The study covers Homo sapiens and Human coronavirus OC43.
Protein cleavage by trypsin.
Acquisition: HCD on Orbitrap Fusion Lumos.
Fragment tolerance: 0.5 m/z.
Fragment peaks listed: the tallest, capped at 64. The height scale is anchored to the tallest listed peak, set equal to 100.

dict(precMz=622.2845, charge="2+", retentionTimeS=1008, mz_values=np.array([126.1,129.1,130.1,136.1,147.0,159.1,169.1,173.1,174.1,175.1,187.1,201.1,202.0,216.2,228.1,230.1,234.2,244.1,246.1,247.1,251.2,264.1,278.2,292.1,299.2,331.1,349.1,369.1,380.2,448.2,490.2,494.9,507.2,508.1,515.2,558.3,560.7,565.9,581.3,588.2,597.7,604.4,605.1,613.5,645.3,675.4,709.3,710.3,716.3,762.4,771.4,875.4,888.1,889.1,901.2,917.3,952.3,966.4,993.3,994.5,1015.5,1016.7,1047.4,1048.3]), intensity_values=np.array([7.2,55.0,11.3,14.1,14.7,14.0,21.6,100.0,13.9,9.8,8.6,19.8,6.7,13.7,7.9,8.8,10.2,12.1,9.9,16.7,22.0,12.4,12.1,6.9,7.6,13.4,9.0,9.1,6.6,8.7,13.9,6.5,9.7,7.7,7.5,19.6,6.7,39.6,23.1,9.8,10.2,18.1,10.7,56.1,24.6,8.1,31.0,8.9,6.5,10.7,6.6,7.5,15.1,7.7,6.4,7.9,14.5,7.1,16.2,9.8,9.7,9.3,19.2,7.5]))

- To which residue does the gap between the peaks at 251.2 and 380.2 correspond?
  Taking the difference yields 129.0, in agreement with glutamate (E), residue mass 129.0.

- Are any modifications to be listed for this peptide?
  The answer is no.

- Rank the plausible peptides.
  * IHEDELNDMK	secure, 99%

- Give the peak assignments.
  613.5 -> precursor-H2O²⁺, 129.1 -> y1-H2O, 565.9 -> y9²⁺, 709.3 -> a6, 251.2 -> b2, 993.3 -> y8, 147.0 -> y1, 490.2 -> y4-NH3, 278.2 -> y2, 994.5 -> y8+i, 507.2 -> y4, 966.4 -> b8, 380.2 -> b3

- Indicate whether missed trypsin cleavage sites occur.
  It has none.

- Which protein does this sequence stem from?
  Cell cycle progression protein 1 (CCPG1, Q9ULG6, Homo sapiens), residues 250 to 259.

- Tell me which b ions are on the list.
  b2, b3 and b8.